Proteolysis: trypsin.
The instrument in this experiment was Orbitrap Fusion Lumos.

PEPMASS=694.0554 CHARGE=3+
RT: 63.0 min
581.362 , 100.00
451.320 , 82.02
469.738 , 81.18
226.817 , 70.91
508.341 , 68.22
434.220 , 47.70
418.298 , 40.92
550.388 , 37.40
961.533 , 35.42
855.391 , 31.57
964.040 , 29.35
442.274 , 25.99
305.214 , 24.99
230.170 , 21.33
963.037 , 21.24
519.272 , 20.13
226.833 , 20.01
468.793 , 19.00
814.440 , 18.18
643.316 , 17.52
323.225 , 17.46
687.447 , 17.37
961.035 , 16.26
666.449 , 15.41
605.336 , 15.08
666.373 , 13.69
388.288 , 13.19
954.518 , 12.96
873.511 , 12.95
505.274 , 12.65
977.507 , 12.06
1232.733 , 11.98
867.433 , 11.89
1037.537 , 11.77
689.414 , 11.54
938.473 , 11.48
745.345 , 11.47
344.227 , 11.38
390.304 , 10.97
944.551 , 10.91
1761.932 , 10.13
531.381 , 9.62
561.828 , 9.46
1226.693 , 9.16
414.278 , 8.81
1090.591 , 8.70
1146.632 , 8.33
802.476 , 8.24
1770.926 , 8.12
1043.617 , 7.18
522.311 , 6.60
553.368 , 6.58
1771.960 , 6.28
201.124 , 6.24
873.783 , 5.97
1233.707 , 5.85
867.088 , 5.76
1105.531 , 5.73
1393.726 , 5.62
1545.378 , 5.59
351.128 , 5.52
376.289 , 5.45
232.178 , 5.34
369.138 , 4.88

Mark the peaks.
305.21 intact tag, 344.23 y3(2+), 414.28 a1, 434.22 b4(2+), 442.27 b1, 451.32 y1, 469.74 b5(2+), 519.27 b6(2+), 522.31 y7(2+), 550.39 y2, 605.34 b2, 687.45 y3, 802.48 y4, 867.43 b4, 873.51 y5, 938.47 b5, 944.55 y6, 1037.54 b6, 1043.62 y7

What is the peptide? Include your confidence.
  (tmtpro)-HYFDAVVAADHVK(tmtpro) - 99%